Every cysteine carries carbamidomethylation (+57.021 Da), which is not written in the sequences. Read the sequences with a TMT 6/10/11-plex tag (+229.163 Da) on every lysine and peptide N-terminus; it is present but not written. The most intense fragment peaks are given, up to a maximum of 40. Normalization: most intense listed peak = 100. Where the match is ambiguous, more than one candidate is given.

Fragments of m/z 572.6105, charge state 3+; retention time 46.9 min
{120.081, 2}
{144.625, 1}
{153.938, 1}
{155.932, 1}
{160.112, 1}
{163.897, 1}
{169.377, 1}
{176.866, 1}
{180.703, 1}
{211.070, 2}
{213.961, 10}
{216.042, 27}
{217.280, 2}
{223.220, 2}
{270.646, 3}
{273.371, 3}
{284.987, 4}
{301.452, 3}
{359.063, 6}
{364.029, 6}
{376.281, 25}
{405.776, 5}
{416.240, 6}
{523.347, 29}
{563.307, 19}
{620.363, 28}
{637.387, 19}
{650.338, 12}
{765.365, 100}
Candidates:
- DAFSDY(+79.97)ANFK | 0.99
Monoisotopic mass: 1714.8009 Da | Intensity explained: 85% | Backbone bonds with an ion: 7 of 9 | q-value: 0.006 | Protein match: Receptor-type tyrosine-protein phosphatase alpha (PTPRA, P18433) | Residues: 793-802 | Specificity: one end was not made by the enzyme | Order not shown by the fragments: D1-A2, Y6-A7
Marked peaks: [(376.281, "y1"), (523.347, "y2"), (637.387, "y3"), (416.240, "b2"), (563.307, "b3"), (650.338, "b4"), (765.365, "b5"), (620.363, "y3-NH3"), (359.063, "DY(+79.97) internal"), (120.081, "imm F"), (216.042, "imm Y(ph)")]

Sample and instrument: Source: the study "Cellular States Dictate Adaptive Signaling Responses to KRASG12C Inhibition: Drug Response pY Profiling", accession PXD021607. Organism: Homo sapiens. Experimental condition: material: KRAS G12C lung cancer cell lines; genotype: KRAS G12C; extract: phosphotyrosine peptide enrichment (anti-pY-1000 and IMAC). Digested with trypsin. Mass spectrometer used: Q Exactive.